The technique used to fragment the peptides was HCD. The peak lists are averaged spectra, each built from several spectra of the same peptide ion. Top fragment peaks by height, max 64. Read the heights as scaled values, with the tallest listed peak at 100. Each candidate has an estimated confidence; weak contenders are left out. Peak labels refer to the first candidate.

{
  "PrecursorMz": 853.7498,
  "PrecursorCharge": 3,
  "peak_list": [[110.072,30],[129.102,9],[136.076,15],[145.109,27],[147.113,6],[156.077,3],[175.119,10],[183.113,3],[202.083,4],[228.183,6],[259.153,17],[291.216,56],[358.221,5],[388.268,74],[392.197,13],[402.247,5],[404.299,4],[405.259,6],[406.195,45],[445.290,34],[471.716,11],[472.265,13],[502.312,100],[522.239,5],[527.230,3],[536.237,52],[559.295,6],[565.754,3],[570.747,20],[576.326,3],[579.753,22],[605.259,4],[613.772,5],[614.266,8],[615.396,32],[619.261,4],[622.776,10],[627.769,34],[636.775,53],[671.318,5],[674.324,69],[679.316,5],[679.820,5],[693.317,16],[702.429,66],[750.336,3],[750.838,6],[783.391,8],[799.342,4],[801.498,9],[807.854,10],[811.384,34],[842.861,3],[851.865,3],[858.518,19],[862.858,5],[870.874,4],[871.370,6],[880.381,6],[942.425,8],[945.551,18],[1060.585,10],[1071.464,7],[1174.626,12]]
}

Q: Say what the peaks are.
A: 291.216: y1 +K(+144.10), 388.268: y2 +P, 445.290: y3 +G, 502.312: y4 +G, 615.396: y5 +L, 702.429: y6 +S, 801.498: y7 +V, 858.518: y8 +G, 945.551: y9 +S, 1060.585: y10 +D, 1174.626: y11 +N, 259.153: b1 +(+144.10)-N, 358.221: b2 +V, 472.265: b3 +N, 559.295: b4 +S, 674.324: b5 +D, 811.384: b6 +H, 406.195: b6^2, 942.425: b7 +M, 471.716: b7^2, 1071.464: b8 +E, 536.237: b8^2, 579.753: b9^2 +S, 636.775: b10^2 +N, 693.317: b11^2 +I, 750.336: b12^2 +N, 807.854: b13^2 +D, 527.230: b8-H2O^2, 570.747: b9-H2O^2, 627.769: b10-H2O^2, 799.342: b13-NH3^2, 842.861: b14-NH3^2, 870.874: b15-H2O^2, 871.370: b15-NH3^2, 783.391: a6, 202.083: internal NS, 110.072: Imm-H, 145.109: cleaved tag

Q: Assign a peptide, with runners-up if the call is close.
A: (+144.10)-NVNSDHMESNINDSGVSLGGPK(+144.10) - 0.99

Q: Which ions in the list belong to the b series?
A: b1, b2, b3, b4, b5, b6, b7, b8, b9, b10, b11, b12 and b13.